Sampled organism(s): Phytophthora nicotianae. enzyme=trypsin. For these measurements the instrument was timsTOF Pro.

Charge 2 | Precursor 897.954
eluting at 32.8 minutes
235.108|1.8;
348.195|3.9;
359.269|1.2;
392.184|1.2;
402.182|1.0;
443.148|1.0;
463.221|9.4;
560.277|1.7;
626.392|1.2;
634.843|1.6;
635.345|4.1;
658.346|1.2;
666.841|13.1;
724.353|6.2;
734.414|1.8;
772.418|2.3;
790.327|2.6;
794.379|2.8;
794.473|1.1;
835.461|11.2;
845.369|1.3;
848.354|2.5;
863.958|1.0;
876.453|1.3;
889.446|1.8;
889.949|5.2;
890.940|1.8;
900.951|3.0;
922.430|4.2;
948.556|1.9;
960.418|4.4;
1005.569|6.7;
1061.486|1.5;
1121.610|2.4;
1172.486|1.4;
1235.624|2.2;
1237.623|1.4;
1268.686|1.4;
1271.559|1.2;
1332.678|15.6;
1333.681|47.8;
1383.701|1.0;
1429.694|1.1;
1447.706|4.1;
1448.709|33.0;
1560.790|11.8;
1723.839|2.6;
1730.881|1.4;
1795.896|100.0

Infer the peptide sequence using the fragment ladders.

The precursor at m/z 897.954, charge 2+, has a neutral mass of 1793.893 Da.

y series, reading in from the C-terminus, initial value water plus a proton (19.018):
y ion 359.269: +340.251 = residues not identified by this step
y ion 635.345: +276.076 = a gap, perhaps E + M(+15.99)
y ion 734.414: +99.069 = V
y ion 835.461: +101.047 = T
y ion 948.556: +113.095 = L/I
y ion 1005.569: +57.013 = G
y ion 1235.624: +230.055 = a mass that would fit D + D
y ion 1332.678: +97.054 = P
y ion 1447.706: +115.028 = D
y ion 1560.790: +113.084 = L/I
y ion 1723.839: +163.049 = Y
Step from the final y ion to the whole peptide (MH+): 71.06 = A

The b-ion series, read from the N-terminus, with a start of 1.007 (one proton):
b2 235.108: +234.101 = a gap, perhaps A + Y, or F + S, or H + P
b3 348.195: +113.087 = L/I
b4 463.221: +115.026 = D
b5 560.277: +97.056 = P
b7 790.327: +230.050 = a mass that would fit D + D
b ion 1061.486: +271.159 = residues not identified by this step

Combined: AYLDP<230.050>GLTV<276.076><340.251>. These steps give only the mass of each gap. Any L could be I.

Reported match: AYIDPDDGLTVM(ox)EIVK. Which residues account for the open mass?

DD accounts for the 230.050 gap (calc. 230.054).
M(ox)E accounts for the 276.076 gap (calc. 276.078).
IVK accounts for the 340.251 gap (calc. 340.247).
The whole peptide comes to 1793.876 Da, against 1793.893 measured.

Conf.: 99%
Annotation: 235.108 (b2); 348.195 (b3); 359.269 (y3); 392.184 (int YID); 463.221 (b4); 560.277 (b5); 634.843 (y12-CH4SO++); 635.345 (y5); 666.841 (y12++); 724.353 (y13++); 734.414 (y6); 790.327 (b7); 835.461 (y7); 889.446 (precursor-NH3++); 948.556 (y8); 1005.569 (y9); 1061.486 (b10); 1235.624 (y11); 1268.686 (y12-CH4SO); 1332.678 (y12); 1383.701 (y13-CH4SO); 1429.694 (y13-H2O); 1447.706 (y13); 1560.790 (y14); 1723.839 (y15)